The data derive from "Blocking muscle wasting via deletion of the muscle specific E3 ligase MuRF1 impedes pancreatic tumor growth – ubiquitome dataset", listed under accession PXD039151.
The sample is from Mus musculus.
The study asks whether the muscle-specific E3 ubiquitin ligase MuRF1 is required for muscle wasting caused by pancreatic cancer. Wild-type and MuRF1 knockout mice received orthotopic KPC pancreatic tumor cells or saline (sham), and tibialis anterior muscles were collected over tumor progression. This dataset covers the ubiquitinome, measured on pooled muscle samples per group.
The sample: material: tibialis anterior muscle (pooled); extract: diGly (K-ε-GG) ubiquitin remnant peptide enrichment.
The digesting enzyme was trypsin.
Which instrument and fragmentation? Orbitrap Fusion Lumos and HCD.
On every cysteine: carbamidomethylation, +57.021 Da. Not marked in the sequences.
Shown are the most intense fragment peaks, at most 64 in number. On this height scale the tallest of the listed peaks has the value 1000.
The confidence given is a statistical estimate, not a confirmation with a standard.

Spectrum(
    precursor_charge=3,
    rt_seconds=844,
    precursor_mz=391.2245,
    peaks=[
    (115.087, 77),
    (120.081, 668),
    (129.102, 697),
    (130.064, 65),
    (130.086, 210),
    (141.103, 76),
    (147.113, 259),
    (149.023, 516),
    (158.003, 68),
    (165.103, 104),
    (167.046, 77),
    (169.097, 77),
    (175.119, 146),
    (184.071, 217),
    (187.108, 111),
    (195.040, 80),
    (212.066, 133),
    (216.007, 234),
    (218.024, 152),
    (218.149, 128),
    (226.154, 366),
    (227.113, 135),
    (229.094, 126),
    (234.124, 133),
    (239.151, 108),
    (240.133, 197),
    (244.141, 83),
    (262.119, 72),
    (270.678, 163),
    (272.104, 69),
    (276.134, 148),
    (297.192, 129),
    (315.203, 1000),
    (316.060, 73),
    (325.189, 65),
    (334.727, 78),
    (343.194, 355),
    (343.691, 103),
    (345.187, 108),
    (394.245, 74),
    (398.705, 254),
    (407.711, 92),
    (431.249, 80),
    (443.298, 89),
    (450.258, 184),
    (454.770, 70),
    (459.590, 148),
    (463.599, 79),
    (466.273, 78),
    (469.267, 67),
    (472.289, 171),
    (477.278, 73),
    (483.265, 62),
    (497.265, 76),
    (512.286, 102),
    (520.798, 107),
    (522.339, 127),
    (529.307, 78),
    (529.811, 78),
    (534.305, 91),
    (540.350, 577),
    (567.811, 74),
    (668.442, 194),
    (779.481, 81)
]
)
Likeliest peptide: NNFQKPKPAK [very strong, 99%]
Mods: none | Formula: C53H86N16O14 | Theoretical neutral mass: 1170.6509 Da | Precursor mass error: +0.6 ppm | Matched intensity: 47% | Cleavages seen: 8 of 9 | Observed mass: 1170.652 Da | Stretches of unproven order: F3-Q4
Peak annotations: {"y1": 147.113, "y2": 218.149, "y3": 315.203, "y4": 443.298, "y5": 540.350, "y5 2+": 270.678, "y6": 668.442, "y6 2+": 334.727, "y8 2+": 472.289, "y9 2+": 529.307, "b2": 229.094, "y1-H2O": 129.102, "y1-NH3": 130.086, "y3-H2O": 297.192, "y7-NH3": 779.481, "y9-NH3 2+": 520.798, "b2-NH3": 212.066, "internal PKPA": 394.245, "F immonium": 120.081, "y9 2+ 13C": 529.811}